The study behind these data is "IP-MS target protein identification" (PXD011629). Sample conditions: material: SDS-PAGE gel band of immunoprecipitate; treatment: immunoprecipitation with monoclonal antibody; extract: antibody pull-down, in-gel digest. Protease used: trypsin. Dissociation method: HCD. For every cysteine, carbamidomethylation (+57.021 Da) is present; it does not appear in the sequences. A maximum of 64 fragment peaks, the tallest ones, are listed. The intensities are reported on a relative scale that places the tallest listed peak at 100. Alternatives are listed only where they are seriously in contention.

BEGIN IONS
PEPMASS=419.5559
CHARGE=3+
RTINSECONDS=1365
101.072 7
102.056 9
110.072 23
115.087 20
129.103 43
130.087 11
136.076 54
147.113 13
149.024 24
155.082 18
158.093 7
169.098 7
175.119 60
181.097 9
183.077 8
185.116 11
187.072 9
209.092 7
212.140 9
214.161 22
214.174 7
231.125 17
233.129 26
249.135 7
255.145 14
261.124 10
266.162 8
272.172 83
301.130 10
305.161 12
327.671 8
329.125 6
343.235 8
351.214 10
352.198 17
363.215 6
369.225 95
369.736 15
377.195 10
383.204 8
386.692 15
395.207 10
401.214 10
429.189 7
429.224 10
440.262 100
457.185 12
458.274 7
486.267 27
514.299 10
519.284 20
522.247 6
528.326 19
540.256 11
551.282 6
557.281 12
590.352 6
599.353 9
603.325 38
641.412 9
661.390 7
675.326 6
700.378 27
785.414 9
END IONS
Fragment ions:
  175.119 y1
  272.172 y2
  369.225 y3
  185.116 y3 2+
  440.262 y4
  603.325 y5
  700.378 y6
  266.162 b2
  429.224 b3
  557.281 b4
  327.671 b5 2+
  158.093 y1-NH3
  255.145 y2-NH3
  351.214 y3-H2O
  352.198 y3-NH3
  249.135 b2-NH3
  540.256 b4-NH3
  169.098 int AP
  233.129 int PY-CO
  261.124 int PY
  301.130 int HY
  429.189 int HYQ
  101.072 imm(Q)
  110.072 imm(H)
  136.076 imm(Y)
Best match: KHYQPYAPPR (99%)
Modifications: none
Precursor mass error: -0.3 ppm
Matched intensity: 58%
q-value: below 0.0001
Species: Homo sapiens
Neutral mass: 1255.646 Da
Order taken from the database: K1-H2